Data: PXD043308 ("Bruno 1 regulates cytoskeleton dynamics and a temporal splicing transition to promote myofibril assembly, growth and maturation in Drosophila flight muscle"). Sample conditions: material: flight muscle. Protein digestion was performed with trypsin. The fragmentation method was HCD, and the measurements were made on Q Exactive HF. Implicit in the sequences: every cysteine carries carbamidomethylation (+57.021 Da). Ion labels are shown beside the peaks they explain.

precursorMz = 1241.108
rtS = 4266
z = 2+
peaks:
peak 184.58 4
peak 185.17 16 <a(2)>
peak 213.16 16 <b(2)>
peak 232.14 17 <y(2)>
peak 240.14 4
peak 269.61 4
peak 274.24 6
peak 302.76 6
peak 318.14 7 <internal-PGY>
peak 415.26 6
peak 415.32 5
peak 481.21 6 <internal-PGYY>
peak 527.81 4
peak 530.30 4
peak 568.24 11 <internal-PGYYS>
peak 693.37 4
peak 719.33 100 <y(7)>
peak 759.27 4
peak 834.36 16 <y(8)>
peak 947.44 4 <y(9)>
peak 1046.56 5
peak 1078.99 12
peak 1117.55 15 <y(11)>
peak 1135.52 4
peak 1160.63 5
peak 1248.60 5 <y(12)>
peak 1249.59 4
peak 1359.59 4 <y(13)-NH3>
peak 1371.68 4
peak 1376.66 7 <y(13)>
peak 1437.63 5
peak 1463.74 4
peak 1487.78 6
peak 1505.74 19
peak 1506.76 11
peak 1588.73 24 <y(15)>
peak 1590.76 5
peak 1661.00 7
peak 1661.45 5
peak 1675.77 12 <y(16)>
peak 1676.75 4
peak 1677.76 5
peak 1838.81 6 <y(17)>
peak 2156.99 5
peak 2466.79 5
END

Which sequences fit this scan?
IVLPGYYSPDQMGLLDPSTSDGR, 0.99

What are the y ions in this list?
y2, y7, y8, y9, y11, y12, y13, y15, y16 and y17.

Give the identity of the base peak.
m/z: 719.33 | Ion: y(7) | Description: the last 7 residues (PSTSDGR), charge 1+

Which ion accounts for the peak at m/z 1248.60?
m/z 1248.60: y(12), the last 12 residues (MGLLDPSTSDGR), charge 1+.